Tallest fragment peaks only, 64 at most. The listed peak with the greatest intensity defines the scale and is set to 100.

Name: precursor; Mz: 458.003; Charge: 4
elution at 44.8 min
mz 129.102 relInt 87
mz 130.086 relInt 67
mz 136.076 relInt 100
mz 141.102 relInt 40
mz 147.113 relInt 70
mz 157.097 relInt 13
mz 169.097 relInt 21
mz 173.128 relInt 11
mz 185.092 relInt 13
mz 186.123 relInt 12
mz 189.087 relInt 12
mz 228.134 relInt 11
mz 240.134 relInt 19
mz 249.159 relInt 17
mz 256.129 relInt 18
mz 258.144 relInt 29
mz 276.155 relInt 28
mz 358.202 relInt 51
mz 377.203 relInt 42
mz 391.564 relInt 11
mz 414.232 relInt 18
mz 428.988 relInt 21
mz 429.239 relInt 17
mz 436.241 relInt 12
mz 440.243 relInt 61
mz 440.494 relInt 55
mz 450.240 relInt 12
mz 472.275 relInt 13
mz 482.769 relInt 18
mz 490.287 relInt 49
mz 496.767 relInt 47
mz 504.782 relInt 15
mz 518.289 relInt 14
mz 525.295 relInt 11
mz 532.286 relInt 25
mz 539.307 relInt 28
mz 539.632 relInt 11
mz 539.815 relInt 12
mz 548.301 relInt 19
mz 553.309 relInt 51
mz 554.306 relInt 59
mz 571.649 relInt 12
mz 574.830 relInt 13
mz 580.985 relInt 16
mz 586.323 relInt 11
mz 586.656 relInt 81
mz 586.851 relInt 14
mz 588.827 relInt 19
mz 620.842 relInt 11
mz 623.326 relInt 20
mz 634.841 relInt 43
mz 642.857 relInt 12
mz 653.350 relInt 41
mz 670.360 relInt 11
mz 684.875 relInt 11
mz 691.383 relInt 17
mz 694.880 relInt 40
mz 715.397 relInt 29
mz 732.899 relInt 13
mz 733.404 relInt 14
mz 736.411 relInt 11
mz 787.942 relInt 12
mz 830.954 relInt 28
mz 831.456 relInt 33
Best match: APSK[Carbamidomethyl]SELRHLYLTEK
Confidence in the match: likely, 65%
Also possible: [Carbamidomethyl]-APSKSELRHLYLTEK, long shot, 15%; APSKSELRH[Carbamidomethyl]LYLTEK, long shot, 5%; another sequence or form, long shot, 15%
Peak identities (top candidate): y(1) = 147.113, y(2) = 276.155, y(3) = 377.203, y(4) = 490.287, y(5) = 653.350, y(9) 3+ = 391.564, y(11) 2+ = 694.880, y(12) 3+ = 525.295, y(13) 2+ = 830.954, y(13) 3+ = 554.306, y(14) 3+ = 586.656, y(14) 4+ = 440.243, b(2) = 169.097, b(3) = 256.129, b(9) 2+ = 532.286, b(10) 2+ = 588.827, b(11) 2+ = 670.360, y(1)-H2O = 129.102, y(1)-NH3 = 130.086, y(2)-H2O = 258.144, y(4)-H2O = 472.275, y(10)-NH3 2+ = 642.857, a(2) = 141.102, a(3) = 228.134, int(PS-CO) = 157.097, int(PS) = 185.092, immonium Y = 136.076, y(14) 4+ M+1 = 440.494, y(13) 2+ M+1 = 831.456

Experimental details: The protein sample was treated with trypsin for digestion. The peptide ions were fragmented by HCD; the mass spectrometer was Orbitrap Exploris 480.